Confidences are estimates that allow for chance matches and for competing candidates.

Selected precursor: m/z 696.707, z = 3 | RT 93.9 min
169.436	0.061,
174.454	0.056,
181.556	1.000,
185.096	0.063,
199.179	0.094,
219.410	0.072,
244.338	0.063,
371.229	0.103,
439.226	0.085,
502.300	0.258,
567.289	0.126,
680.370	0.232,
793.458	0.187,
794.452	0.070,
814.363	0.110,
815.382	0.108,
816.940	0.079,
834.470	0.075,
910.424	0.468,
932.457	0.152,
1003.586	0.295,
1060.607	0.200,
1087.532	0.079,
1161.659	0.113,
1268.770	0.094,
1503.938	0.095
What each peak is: 439.226 y3, 567.289 y4, 680.370 y5, 793.458 y6, 1003.586 y8, 502.300 y8++, 1060.607 y9, 1161.659 y10, 814.363 b8, 910.424 b9-NH3, 816.940 b16-NH3++
Proposed peptides:
  DGKNNVADITGPIILQTYR | 0.90
Modified residues: none
Explained intensity: 50%
Backbone bonds with an ion: 8 of 18
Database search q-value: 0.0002
Neutral mass: 2087.099 Da
Residues the ladder does not order: D1-D8, P12-I13, T17-R19

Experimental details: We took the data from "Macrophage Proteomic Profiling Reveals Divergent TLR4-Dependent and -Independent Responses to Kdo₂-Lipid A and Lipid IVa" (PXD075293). Biological source: Mus musculus. Recorded for this sample: strain: immortalized bone-marrow-derived macrophages (iBMDM); material: cells; genotype: AOAH knockout; treatment: Pam3CSK4 priming then transfected Kdo2-lipid A (double stimulation); time: 6 h priming then 24 h transfection. enzyme=trypsin. How were the spectra acquired? On LTQ Orbitrap Elite, using HCD.